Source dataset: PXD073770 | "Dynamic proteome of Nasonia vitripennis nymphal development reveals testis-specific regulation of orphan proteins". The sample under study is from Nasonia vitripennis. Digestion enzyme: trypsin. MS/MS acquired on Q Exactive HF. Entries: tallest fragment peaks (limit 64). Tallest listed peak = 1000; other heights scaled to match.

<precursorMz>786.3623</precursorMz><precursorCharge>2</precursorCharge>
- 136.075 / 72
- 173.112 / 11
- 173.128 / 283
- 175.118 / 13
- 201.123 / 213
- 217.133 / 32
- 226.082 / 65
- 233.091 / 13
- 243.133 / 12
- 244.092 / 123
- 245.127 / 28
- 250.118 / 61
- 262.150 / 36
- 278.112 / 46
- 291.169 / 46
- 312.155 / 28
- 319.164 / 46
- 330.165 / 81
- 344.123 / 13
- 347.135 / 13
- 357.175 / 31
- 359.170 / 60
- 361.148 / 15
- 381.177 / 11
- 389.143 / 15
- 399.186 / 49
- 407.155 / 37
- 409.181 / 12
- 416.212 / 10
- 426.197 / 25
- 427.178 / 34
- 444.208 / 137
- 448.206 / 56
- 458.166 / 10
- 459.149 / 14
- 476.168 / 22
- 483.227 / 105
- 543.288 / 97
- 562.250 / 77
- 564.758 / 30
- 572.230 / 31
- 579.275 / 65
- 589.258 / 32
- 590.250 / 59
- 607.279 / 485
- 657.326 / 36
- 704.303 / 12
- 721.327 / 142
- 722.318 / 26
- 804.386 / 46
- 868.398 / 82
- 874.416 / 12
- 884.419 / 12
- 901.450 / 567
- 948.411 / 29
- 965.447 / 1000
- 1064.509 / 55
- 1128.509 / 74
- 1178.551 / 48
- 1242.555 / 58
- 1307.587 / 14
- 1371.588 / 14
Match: SLENYPFNPTM[Oxidation]SR (0.99)
Mods: oxidation on M11 | Molecular formula: C68H102N18O23S | Precursor mass error: +0.9 ppm | Bond coverage: 9 of 12 | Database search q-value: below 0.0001 | Precursor neutral mass: 1570.710 Da
Peaks accounted for: Y immonium at 136.075, a2 at 173.128, y1 at 175.118, b2 at 201.123, internal EN-H2O at 226.082, internal LE at 243.133, internal EN at 244.092, y2-NH3 at 245.127, internal NY-CO at 250.118, y2 at 262.150, internal NY at 278.112, b3-H2O at 312.155, b3 at 330.165, internal LEN at 357.175, internal PFN at 359.170, internal ENY-H2O at 389.143, internal ENY at 407.155, y3 at 409.181, a4 at 416.212, b4-H2O at 426.197, b4-NH3 at 427.178, b4 at 444.208, y8²⁺ at 483.227, y5-CH4SO at 543.288, y9²⁺ at 564.758, b5-H2O at 589.258, b5-NH3 at 590.250, y6-CH4SO at 657.326, y6-NH3 at 704.303, y6 at 721.327, y7 at 868.398, y8-CH4SO at 901.450, b8-NH3 at 948.411, y9-CH4SO at 1064.509, y9 at 1128.509, y10-CH4SO at 1178.551, y10 at 1242.555, y11 at 1371.588